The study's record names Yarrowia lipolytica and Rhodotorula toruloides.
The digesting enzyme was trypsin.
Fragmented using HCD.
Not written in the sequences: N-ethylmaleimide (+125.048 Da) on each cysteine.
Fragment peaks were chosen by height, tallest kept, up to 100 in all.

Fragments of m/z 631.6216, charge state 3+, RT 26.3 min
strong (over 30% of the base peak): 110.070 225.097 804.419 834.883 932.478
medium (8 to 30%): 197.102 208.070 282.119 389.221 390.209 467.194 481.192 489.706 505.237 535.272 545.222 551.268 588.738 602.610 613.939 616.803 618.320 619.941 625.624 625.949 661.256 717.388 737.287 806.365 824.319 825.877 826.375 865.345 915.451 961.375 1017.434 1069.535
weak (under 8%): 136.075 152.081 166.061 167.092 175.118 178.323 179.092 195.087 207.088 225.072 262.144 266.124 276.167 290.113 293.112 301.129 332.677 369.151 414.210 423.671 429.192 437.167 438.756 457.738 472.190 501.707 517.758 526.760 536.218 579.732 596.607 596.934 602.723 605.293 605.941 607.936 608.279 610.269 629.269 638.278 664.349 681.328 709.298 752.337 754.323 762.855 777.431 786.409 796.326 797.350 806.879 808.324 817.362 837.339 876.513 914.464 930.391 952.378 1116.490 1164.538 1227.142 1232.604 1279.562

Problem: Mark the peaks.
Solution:
* 834.883 = y14(2+)
* 225.097 = b2
* 804.419 = y7
* 932.478 = y8
* 110.070 = H immonium
* 618.320 = y5
* 535.272 = y9(2+)
* 390.209 = y3
* 824.319 = b7
* 545.222 = b9(2+)
* 602.610 = y15(3+)
* 717.388 = y6
* 625.624 = precursor-18(3+)
* 1069.535 = y9
* 625.949 = precursor-17(3+)
* 616.803 = y10(2+)
* 197.102 = a2
* 826.375 = y14-17(2+)
* 588.738 = b10(2+)
* 915.451 = y8-17
* 806.365 = y13(2+)
* 481.192 = b8(2+)
* 505.237 = y4
* 661.256 = b6
* 825.877 = y14-18(2+)
* 961.375 = b8
* 282.119 = b3
* 914.464 = y8-18
* 762.855 = y12(2+)
* 457.738 = y8-18(2+)
* 301.129 = internal YH
* 167.092 = internal HG-28
* 629.269 = b11-18(2+)
* 136.075 = Y immonium
* 195.087 = internal HG
* 175.118 = y1
* 796.326 = a7
* 437.167 = internal GSYE
* 1232.604 = y10
* 369.151 = b4
* 579.732 = b10-18(2+)
* 472.190 = b8-18(2+)
* 266.124 = internal HQ
* 293.112 = internal YE
* 276.167 = y2
* 536.218 = b9-18(2+)
* 207.088 = b2-18
* 526.760 = y9-17(2+)
* 786.409 = y7-18
* 681.328 = y11(2+)

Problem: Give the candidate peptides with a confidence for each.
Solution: SHGSYEYHQSVIDNTR
Est. probability: 0.99